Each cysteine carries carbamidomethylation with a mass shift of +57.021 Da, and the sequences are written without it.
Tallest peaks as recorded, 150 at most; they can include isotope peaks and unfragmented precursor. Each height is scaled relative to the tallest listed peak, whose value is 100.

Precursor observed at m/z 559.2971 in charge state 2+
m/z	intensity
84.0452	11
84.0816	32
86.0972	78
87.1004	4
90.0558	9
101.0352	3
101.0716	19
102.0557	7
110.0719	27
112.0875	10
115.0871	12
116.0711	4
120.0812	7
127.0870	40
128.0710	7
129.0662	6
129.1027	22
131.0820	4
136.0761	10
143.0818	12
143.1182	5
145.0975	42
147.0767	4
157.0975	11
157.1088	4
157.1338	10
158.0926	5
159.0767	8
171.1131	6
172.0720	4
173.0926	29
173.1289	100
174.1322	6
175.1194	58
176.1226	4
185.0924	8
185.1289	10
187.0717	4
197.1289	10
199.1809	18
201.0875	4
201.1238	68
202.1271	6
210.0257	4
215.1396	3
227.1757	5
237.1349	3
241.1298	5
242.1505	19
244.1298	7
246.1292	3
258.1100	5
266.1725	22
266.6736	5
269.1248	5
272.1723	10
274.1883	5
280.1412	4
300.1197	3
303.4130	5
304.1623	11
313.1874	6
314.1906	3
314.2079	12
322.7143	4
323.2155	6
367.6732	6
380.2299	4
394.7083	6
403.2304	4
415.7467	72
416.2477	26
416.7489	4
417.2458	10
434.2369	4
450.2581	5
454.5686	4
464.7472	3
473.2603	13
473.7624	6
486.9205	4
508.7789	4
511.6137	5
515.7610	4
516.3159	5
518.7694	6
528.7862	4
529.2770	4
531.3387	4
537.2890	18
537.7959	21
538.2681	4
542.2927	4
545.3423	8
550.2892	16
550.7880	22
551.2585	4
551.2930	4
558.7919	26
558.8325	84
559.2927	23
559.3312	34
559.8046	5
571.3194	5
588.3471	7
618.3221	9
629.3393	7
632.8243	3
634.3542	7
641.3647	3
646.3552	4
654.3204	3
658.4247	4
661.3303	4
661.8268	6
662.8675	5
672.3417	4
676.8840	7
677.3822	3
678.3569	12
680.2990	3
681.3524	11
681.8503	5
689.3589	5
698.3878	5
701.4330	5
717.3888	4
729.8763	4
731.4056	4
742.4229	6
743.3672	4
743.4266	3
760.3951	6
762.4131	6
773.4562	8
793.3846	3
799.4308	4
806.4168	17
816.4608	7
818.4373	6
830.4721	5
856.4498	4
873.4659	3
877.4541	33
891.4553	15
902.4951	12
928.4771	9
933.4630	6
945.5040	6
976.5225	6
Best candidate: TAEDLK[+43.0058]IER
ID confidence: highly likely
Also possible: none
Modifications: carbamylation on K6; Share of listed intensity explained: 23%; Bond coverage: 8 of 8; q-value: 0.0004; Species: Candidatus Nitrospira; Measured neutral mass: 1116.580 Da
Ions assigned: y(1) 175.1194, y(2) 304.1623, y(3) 417.2458, y(4) 588.3471, y(5) 701.4330, y(6) 816.4608, y(7) 945.5040, y(7)²⁺ 473.2603, y(8)²⁺ 508.7789, b(2) 173.0926, y(1)-H2O 157.1088, y(1)-NH3 158.0926, y(4)-NH3 571.3194, y(6)-NH3 799.4308, y(7)-NH3 928.4771, a(2) 145.0975, prec-H2O²⁺ 550.2892, prec-NH3²⁺ 550.7880, E-H2O immonium 84.0452, L/I immonium 86.0972, E immonium 102.0557, R-NH3 immonium 112.0875, L/I immonium isotope 87.1004, y(1) isotope 176.1226, y(7)²⁺ isotope 473.7624, prec-NH3²⁺ isotope 551.2930

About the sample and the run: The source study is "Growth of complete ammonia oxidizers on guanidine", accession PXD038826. Organism(s): Candidatus Nitrospira inopinata. Cells lysed in urea/thiourea, reduced with DTT, alkylated with iodoacetamide, trypsin digested, desalted on C18 ZipTips; nanoLC-MS on Q Exactive HF, Orbitrap MS 350-1550 m/z at 120,000 resolution. Protein digestion was performed with trypsin. The instrument in this experiment was Q Exactive HF; ions were fragmented by HCD.